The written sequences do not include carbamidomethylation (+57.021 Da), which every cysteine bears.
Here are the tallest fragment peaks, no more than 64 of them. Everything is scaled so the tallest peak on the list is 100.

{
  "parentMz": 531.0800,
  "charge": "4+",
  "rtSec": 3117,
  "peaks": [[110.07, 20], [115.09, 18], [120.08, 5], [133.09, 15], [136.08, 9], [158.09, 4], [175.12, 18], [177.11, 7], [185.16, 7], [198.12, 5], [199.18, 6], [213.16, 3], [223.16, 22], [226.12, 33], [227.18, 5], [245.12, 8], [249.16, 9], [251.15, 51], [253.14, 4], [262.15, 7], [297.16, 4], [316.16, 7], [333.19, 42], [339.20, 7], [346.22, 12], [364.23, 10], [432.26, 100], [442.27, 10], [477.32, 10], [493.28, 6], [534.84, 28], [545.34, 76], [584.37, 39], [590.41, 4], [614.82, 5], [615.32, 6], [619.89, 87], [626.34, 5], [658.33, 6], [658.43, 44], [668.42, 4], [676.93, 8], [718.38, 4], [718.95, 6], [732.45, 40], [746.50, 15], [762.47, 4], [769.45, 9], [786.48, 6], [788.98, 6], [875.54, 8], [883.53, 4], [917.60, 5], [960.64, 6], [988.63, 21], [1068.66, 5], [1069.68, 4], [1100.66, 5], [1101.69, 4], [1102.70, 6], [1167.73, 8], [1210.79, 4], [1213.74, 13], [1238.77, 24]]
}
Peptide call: HLLLLRPPGAVAPQLLVASR (very high)
Modified residues: none
Chemical formula: C98H169N29O23
Explained intensity: 81%
Bonds covered: 15 of 19
Residues the ladder does not order: H1-L2, P7-A10
Fragment ions: {"175.12": "y1+", "262.15": "y2+", "333.19": "y3+", "432.26": "y4+", "545.34": "y5+", "658.43": "y6+", "786.48": "y7+", "883.53": "y8+", "442.27": "y8++", "251.15": "b2+", "364.23": "b3+", "477.32": "b4+", "590.41": "b5+", "746.50": "b6+", "1068.66": "b10+", "534.84": "b10++", "1167.73": "b11+", "584.37": "b11++", "1238.77": "b12+", "619.89": "b12++", "668.42": "b13++", "732.45": "b14++", "788.98": "b15++", "158.09": "y1-NH3+", "245.12": "y2-NH3+", "316.16": "y3-NH3+", "769.45": "y7-NH3+", "346.22": "b3-H2O+", "223.16": "a2+", "185.16": "int(LV-CO)", "198.12": "int(PQ-CO)", "199.18": "int(LL-CO)", "213.16": "int(LV)", "226.12": "int(PQ)", "227.18": "int(LL)", "297.16": "int(APQ)", "339.20": "int(PQL)", "493.28": "int(PPGAVA)", "110.07": "imm(H)"}

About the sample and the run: Taxonomy: Homo sapiens. Digestion of the proteins employed trypsin. Method used for fragmentation: HCD.